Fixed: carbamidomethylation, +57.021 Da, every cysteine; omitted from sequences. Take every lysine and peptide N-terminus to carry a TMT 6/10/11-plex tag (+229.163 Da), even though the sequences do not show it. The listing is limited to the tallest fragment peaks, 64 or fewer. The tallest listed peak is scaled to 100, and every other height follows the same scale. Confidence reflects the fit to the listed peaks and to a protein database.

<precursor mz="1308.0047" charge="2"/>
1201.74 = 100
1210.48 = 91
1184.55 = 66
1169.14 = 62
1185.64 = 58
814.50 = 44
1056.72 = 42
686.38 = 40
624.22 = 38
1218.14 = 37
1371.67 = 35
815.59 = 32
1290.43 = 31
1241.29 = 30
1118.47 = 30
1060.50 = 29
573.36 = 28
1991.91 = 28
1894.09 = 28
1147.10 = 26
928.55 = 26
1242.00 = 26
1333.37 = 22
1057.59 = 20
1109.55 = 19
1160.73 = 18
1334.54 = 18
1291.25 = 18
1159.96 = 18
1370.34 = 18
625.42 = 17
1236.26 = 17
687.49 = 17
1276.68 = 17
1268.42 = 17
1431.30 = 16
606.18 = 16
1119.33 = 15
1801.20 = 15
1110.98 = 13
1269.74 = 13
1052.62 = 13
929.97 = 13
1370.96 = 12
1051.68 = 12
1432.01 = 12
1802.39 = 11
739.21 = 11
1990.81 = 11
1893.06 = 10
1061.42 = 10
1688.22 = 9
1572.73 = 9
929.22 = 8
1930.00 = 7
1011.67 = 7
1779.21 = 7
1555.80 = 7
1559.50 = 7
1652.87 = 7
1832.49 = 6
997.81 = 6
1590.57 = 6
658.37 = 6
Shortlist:
#1 QSQIQNQQGEDS[Phospho]GS[Phospho]DPEDTY [95%]
Theoretical neutral mass: 2613.9948 Da | Bond coverage: 10 of 19 | Source protein: DNA ligase 1 (LIG1, P18858) | Residues: 900-919 | Observed mass: 2613.995 Da
Identified fragments:
1201.74 = 100 = unknown
1210.48 = 91 = unknown
1184.55 = 66 = b8
1169.14 = 62 = unknown
1185.64 = 58 = b8+i
814.50 = 44 = b5
1056.72 = 42 = b7
686.38 = 40 = b4
624.22 = 38 = y5
1218.14 = 37 = unknown
1371.67 = 35 = unknown
815.59 = 32 = unknown
1290.43 = 31 = unknown
1241.29 = 30 = unknown
1118.47 = 30 = unknown
1060.50 = 29 = unknown
573.36 = 28 = b3
1991.91 = 28 = b15
1894.09 = 28 = unknown
1147.10 = 26 = unknown
928.55 = 26 = b6
1242.00 = 26 = unknown
1333.37 = 22 = y12-H3PO4
1057.59 = 20 = b7+i
1109.55 = 19 = unknown
1160.73 = 18 = unknown
1334.54 = 18 = y12-H3PO4+i
1291.25 = 18 = unknown
1159.96 = 18 = unknown
1370.34 = 18 = unknown
625.42 = 17 = y5+i
1236.26 = 17 = unknown
687.49 = 17 = b4+i
1276.68 = 17 = unknown
1268.42 = 17 = unknown
1431.30 = 16 = y12
606.18 = 16 = y5-H2O
1119.33 = 15 = unknown
1801.20 = 15 = unknown
1110.98 = 13 = unknown
1269.74 = 13 = unknown
1052.62 = 13 = unknown
929.97 = 13 = unknown
1370.96 = 12 = b10
1051.68 = 12 = unknown
1432.01 = 12 = unknown
1802.39 = 11 = unknown
739.21 = 11 = y6
1990.81 = 11 = b16-H3PO4
1893.06 = 10 = unknown
1061.42 = 10 = unknown
1688.22 = 9 = unknown
1572.73 = 9 = unknown
929.22 = 8 = unknown
1930.00 = 7 = unknown
1011.67 = 7 = unknown
1779.21 = 7 = unknown
1555.80 = 7 = unknown
1559.50 = 7 = y13
1652.87 = 7 = b12
1832.49 = 6 = unknown
997.81 = 6 = unknown
1590.57 = 6 = unknown
658.37 = 6 = a4

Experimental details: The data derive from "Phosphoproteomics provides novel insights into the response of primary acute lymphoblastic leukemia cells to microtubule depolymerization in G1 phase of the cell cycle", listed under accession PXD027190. Derived from Homo sapiens. RIPA lysis, FASP trypsin/LysC digestion, TMT10-plex labelling, TiO2 and Fe-NTA phosphopeptide enrichment, basic pH RP fractionation into 18 super-fractions, nanoLC C18, Orbitrap Fusion Lumos SPS-MS3. Sample details: strain: ALL-5 primary acute lymphoblastic leukemia cells; material: cells (G1 phase, elutriated); health: acute lymphoblastic leukemia; medium: Iscove's Modified Dulbecco's Medium with supplements; extract: phosphopeptide enriched (TiO2 and Fe-NTA). The protease used was trypsin. Which instrument? Orbitrap Fusion Lumos. Expect fragment mass errors of up to 0.5 m/z.